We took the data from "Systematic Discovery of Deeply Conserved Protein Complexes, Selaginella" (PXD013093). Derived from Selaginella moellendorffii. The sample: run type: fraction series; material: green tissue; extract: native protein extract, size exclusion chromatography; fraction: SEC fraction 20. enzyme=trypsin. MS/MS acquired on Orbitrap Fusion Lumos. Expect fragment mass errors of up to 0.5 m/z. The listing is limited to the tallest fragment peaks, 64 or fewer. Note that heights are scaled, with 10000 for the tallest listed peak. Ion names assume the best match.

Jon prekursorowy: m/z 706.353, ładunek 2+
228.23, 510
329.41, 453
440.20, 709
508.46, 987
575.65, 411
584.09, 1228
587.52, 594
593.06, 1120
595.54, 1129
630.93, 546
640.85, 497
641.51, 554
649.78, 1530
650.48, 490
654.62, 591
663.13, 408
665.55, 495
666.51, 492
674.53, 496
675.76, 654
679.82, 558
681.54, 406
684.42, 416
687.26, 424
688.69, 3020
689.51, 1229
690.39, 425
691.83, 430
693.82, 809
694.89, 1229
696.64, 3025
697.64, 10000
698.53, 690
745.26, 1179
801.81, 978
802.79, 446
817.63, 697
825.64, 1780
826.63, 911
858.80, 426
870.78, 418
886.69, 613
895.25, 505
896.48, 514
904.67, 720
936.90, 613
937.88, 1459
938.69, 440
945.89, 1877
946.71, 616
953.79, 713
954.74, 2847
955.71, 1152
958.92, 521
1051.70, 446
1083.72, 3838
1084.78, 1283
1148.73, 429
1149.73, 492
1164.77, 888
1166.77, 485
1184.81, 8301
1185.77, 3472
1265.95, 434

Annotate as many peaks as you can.
m/z 228.23: b2
m/z 329.41: b3
m/z 508.46: y4
m/z 584.09: y10-H2O^2
m/z 587.52: b5
m/z 593.06: y10^2
m/z 595.54: y5
m/z 649.78: y11^2
m/z 696.64: y6
m/z 697.64: precursor-H2O^2
m/z 817.63: b7
m/z 825.64: y7
m/z 826.63: y7 13C
m/z 886.69: b8-H2O
m/z 904.67: b8
m/z 954.74: y8
m/z 955.71: y8 13C
m/z 1051.70: b9
m/z 1083.72: y9
m/z 1084.78: y9 13C
m/z 1164.77: b10
m/z 1166.77: y10-H2O
m/z 1184.81: y10
m/z 1185.77: y10 13C

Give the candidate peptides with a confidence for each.
NLTEEETSFITK
ID confidence: 99%
Other possibilities: none in contention

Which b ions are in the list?
b2, b3, b5, b7, b8, b9 and b10.

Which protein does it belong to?
Gamma carbonic anhydrase (SELMODRAFT_145865, D8RCC3), residues 189 to 200.

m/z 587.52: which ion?
The signal at m/z 587.52 is annotated b5: the first 5 residues (NLTEE), charge 1+.

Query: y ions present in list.
y4, y5, y6, y7, y8, y9, y10 and y11.